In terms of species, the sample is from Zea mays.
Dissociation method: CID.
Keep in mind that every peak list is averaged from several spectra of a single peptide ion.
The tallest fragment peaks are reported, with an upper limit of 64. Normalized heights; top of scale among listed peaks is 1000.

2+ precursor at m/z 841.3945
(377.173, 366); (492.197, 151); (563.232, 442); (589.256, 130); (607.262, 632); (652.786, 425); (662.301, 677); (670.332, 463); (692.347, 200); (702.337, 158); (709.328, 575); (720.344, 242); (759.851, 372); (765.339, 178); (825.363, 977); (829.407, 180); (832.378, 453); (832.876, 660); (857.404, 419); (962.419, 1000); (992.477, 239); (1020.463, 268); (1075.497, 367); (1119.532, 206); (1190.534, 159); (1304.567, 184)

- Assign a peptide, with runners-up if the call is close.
    YTINDIHYVADSDR [99%]

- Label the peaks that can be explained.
  962.419 [y8], 825.363 [y7], 662.301 [y6], 832.876 [prec-NH3++], 607.262 [b5], 709.328 [y12++], 832.378 [prec-H2O++], 563.232 [y5], 652.786 [y11++], 857.404 [b7], 759.851 [y13++], 1075.497 [y9], 377.173 [y3], 1020.463 [b8], 720.344 [b6], 992.477 [a8], 1119.532 [b9], 692.347 [a6], 1304.567 [y11], 829.407 [a7], 1190.534 [y10], 702.337 [b6-H2O], 492.197 [y4], 589.256 [b5-H2O]

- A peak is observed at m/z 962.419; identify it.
  m/z 962.419 is y8: the last 8 residues (HYVADSDR), charge 1+.

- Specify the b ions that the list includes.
  b5, b6, b7, b8 and b9.

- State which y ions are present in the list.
  y3, y4, y5, y6, y7, y8, y9, y10, y11, y12 and y13.

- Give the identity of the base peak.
  Ion y8 is the peak at m/z 962.419: the last 8 residues (HYVADSDR), charge 1+.